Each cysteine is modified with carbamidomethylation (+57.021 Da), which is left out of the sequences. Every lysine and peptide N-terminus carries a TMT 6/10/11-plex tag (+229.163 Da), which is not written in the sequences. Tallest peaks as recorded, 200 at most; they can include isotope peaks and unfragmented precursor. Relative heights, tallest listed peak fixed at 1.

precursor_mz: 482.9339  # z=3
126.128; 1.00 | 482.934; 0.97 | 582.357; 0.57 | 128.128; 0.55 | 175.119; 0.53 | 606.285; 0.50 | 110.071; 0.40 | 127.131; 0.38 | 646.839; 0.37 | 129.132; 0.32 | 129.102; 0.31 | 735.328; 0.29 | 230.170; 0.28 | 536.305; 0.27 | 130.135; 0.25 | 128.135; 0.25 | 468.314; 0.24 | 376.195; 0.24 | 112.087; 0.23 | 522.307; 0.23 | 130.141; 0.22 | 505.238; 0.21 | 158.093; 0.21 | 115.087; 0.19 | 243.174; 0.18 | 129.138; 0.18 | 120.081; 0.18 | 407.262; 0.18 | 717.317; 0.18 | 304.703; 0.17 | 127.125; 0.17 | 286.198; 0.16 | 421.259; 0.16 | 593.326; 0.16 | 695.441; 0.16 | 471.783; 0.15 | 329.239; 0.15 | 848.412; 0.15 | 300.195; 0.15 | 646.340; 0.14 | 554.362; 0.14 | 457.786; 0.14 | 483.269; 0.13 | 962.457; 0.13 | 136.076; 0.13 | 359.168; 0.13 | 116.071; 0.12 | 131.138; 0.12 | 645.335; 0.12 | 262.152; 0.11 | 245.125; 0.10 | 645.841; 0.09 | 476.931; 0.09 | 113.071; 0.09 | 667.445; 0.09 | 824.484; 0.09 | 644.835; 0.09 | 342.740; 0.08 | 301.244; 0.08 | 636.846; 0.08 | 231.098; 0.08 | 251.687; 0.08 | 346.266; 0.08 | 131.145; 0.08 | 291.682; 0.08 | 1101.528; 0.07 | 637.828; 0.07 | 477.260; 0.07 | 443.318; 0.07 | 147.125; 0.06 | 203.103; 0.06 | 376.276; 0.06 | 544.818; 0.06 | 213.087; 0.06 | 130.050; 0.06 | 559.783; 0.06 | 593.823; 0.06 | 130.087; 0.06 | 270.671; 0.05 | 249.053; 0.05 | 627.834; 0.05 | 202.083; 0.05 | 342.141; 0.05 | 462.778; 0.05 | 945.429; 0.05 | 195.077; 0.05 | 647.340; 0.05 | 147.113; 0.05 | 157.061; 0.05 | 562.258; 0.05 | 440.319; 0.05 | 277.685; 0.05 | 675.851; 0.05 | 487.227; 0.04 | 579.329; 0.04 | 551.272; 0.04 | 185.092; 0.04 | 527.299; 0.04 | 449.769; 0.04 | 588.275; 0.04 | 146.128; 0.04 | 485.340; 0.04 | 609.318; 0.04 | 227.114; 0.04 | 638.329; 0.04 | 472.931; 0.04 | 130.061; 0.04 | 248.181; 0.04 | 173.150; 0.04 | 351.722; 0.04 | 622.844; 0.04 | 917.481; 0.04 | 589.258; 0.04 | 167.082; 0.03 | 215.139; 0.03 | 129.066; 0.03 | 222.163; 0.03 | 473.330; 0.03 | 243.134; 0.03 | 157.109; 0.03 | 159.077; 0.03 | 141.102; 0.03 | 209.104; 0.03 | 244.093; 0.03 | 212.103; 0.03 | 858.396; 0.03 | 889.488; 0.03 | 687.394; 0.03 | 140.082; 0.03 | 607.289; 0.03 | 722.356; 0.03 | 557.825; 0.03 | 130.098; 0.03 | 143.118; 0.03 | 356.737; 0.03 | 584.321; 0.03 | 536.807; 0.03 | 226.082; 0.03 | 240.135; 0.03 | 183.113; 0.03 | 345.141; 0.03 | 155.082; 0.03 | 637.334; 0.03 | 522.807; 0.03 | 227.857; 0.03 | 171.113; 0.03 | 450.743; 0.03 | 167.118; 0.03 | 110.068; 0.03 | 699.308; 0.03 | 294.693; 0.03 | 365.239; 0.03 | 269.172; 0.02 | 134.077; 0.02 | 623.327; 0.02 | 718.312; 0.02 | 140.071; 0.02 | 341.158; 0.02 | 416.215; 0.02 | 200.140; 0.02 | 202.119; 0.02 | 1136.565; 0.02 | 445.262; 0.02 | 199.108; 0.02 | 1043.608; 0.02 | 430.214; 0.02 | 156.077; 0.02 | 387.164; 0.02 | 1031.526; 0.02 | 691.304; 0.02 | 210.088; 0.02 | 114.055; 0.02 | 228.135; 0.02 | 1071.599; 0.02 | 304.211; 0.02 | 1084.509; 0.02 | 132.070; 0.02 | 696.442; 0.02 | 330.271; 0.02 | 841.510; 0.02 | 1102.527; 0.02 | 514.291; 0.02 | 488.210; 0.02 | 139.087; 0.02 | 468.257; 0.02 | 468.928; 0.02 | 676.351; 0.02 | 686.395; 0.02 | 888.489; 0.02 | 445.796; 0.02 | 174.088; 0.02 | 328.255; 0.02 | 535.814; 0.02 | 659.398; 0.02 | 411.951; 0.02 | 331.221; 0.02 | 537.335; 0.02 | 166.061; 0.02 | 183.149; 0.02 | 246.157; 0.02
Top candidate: VRNLETENSR (prob. 0.99)
Formula: C56[13C]4H104N19[15N]O21
Calculated mass: 1445.7789 Da
Precursor mass error: +0.6 ppm
Bond coverage: 9 of 9
Peak annotations: y1 (175.119); y2 (262.152); y3 (376.195); y4 (505.238); y5 (606.285); y6 (735.328); y7 (848.412); y8 (962.457); y9^2 (559.783); b1 (329.239); b2 (485.340); b2^2 (243.174); b3^2 (300.195); b4^2 (356.737); b5 (841.510); b5^2 (421.259); b6^2 (471.783); b7 (1071.599); b7^2 (536.305); b8^2 (593.326); b9^2 (636.846); y1-H2O (157.109); y1-NH3 (158.093); y2-NH3 (245.125); y3-NH3 (359.168); y4-H2O (487.227); y4-NH3 (488.210); y5-H2O (588.275); y5-NH3 (589.258); y6-H2O (717.317); y8-NH3 (945.429); y9-NH3 (1101.528); y9-NH3^2 (551.272); b2-NH3 (468.314); b3-NH3 (582.357); b3-NH3^2 (291.682); b4-NH3 (695.441); b5-NH3 (824.484); b6-H2O^2 (462.778); b7-H2O^2 (527.299); b8-H2O^2 (584.321); b9-H2O^2 (627.834); a1 (301.244); a7 (1043.608); prec-H2O^3 (476.931); prec^3 (482.934); int. NS-CO (174.088); int. NL-CO (200.140); int. NS (202.083); int. ET-CO (203.103); int. ET-H2O (213.087); int. LE-CO (215.139); int. EN-H2O (226.082); int. NL (228.135); int. ET (231.098); int. LE (243.134); int. EN (244.093); int. TEN (345.141); Imm-R-NH3 (112.087); cleaved tag (230.170); reporter ion (126.128); reporter ion (127.125); reporter ion (127.131); reporter ion (128.128); reporter ion (128.135); reporter ion (129.132); reporter ion (129.138); reporter ion (130.135); reporter ion (130.141); reporter ion (131.138); reporter ion (131.145); prec^3 M+1 (483.269); b7^2 M+1 (536.807); b8^2 M+1 (593.823); y5 M+1 (607.289); b4-NH3 M+1 (696.442); y9-NH3 M+1 (1102.527)

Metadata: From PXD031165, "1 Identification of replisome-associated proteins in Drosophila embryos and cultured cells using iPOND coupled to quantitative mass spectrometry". organism=Drosophila melanogaster. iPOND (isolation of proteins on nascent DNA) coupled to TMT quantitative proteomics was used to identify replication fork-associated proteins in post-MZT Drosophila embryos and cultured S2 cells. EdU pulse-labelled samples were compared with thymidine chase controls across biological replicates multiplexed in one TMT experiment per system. Sample details: extract: iPOND streptavidin pull-down of EdU-labelled nascent chromatin; multiplexed conditions: EdU pulse and thymidine chase replicates. The digestion used trypsin. Fragmentation mode: HCD.